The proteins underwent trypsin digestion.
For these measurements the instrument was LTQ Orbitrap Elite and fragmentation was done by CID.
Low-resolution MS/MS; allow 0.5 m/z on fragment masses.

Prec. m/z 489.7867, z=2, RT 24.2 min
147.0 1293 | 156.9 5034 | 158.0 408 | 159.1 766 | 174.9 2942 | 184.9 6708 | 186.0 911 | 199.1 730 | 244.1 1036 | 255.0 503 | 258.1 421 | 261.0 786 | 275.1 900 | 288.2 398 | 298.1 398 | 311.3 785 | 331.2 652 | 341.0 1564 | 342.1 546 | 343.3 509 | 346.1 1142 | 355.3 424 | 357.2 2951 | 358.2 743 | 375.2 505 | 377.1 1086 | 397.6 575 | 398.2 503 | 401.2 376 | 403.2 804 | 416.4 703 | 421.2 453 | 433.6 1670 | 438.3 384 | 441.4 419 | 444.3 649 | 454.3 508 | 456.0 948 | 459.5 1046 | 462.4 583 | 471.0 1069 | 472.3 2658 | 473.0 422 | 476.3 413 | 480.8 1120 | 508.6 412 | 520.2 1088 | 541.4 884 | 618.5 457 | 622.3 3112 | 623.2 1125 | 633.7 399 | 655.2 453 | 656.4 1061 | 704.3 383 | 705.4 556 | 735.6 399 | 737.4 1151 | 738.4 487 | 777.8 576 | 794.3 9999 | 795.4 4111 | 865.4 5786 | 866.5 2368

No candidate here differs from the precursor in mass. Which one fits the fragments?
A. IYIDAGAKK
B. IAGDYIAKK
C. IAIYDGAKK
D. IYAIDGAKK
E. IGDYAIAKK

Option B, IAGDYIAKK.

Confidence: very high, 99%
Matched peaks:
ion	m/z
y1	147.0
a2	156.9
b2	184.9
y2-NH3	258.1
y2	275.1
y3	346.1
b4	357.2
b4+i	358.2
y7^2	397.6
p-H2O^2	480.8
b5	520.2
y5	622.3
y5+i	623.2
b7	704.3
y6	737.4
y6+i	738.4
y7	794.3
y7+i	795.4
y8	865.4
y8+i	866.5